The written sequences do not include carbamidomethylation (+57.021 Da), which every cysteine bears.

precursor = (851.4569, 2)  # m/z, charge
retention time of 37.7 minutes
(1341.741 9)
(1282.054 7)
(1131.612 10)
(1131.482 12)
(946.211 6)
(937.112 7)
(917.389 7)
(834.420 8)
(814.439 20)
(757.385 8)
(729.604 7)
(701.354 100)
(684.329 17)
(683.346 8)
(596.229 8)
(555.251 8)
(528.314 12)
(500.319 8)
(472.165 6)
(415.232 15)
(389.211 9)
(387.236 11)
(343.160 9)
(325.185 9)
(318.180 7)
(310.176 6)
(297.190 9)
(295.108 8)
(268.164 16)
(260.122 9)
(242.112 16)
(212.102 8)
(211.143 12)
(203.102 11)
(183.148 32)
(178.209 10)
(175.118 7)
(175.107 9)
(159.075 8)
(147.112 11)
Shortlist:
1. TTGTPIGFIIPNTNQK: 99%
Elemental formula: C76H124N20O24; Theoretical neutral mass: 1700.9097 Da; Mass error: -6.2 ppm; Share of listed intensity explained: 75%; Cleavages seen: 8 of 15; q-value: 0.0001; Taxon: Flavobacterium johnsoniae; Residues whose order the peaks leave open: P5-I6, G7-I9, P11-T13, N14-Q15
Fragment matches:
* 147.112 = y1
* 159.075 = TG internal
* 175.107 = a2
* 183.148 = PI-CO internal
* 203.102 = b2
* 211.143 = PI internal
* 212.102 = PN internal
* 242.112 = b3-H2O
* 260.122 = b3
* 268.164 = PIG internal
* 318.180 = IGF internal
* 325.185 = IPN internal
* 343.160 = b4-H2O
* 389.211 = y3
* 415.232 = PIGF internal
* 528.314 = PIGFI internal
* 555.251 = PNTNQ internal
* 683.346 = y6-H2O
* 684.329 = y6-NH3
* 701.354 = y6
* 757.385 = b8-H2O
* 814.439 = y7
* 1131.612 = y10
* 1341.741 = y12

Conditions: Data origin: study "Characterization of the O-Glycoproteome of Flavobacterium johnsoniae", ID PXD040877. The sample originates from Flavobacterium johnsoniae UW101. Recorded for this sample: strain: UW101; material: soluble fraction; extract: SDS-PAGE gel bands, trypsin digest. enzyme=trypsin. Recorded on Orbitrap Fusion Lumos.